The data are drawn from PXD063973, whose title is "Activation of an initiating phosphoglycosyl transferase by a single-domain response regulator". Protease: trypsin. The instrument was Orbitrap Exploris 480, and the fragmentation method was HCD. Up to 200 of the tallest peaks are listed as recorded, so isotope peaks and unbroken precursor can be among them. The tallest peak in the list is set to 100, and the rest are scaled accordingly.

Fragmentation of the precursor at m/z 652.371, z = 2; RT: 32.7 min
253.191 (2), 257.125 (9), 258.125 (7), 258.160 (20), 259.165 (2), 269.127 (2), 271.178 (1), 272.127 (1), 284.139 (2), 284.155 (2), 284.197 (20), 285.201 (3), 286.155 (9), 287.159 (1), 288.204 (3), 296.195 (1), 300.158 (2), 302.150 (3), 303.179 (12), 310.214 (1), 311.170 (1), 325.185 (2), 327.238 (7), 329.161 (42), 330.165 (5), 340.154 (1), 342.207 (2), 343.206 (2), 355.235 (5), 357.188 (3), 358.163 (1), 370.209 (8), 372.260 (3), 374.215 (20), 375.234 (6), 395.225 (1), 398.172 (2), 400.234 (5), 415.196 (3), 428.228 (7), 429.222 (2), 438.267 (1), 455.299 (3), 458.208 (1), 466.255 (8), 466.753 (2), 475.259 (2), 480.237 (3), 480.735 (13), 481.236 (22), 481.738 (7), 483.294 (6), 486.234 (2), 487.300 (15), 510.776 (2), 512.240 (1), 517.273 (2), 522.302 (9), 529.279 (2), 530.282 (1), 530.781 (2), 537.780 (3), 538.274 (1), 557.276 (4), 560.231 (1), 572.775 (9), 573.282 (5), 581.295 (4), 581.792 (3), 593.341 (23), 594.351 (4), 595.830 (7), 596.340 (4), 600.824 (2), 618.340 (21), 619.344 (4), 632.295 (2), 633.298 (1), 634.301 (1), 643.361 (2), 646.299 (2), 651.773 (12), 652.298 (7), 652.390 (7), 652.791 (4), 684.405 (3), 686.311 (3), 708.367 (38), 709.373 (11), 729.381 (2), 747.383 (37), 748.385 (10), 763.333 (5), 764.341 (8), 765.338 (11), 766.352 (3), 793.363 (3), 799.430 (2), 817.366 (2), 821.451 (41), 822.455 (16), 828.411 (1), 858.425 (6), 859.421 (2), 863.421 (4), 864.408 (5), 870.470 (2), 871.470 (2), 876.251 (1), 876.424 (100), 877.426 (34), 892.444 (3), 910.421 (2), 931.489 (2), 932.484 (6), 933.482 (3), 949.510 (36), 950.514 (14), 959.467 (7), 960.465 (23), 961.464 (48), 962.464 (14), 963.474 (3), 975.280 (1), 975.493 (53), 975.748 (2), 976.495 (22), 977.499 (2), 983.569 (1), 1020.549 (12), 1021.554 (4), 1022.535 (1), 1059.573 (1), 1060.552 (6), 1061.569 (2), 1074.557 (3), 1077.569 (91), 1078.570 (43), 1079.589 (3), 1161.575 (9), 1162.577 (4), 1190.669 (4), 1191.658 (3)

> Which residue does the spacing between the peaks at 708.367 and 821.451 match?
The residue matching the gap of 113.084 is leucine or isoleucine (L/I), residue mass 113.084.

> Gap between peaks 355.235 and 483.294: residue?
The interval measures 128.059 and matches glutamine (Q), residue mass 128.059.

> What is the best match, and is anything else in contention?
LLGAQLDAFSLR 99%

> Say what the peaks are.
y2	288.204
y3	375.234
y4	522.302
y5	593.341
y6	708.367
y7	821.451
y8	949.510
y8^2	475.259
y9	1020.549
y9^2	510.776
y10	1077.569
y11^2	595.830
b3	284.197
b4	355.235
b5	483.294
y2-17	271.178
y8-17	932.484
y8-18^2	466.255
y10-17	1060.552
a4	327.238
a5	455.299
precursor-18^2	643.361
internal GAQ	257.125
internal LDA	300.158
internal LGAQ	370.209
b3 M+1	285.201
y8-18^2 M+1	466.753
y6 M+1	709.373
y7 M+1	822.455
y8-17 M+1	933.482
y8 M+1	950.514
y9 M+1	1021.554
y10 M+1	1078.570

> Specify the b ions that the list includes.
b3, b4 and b5.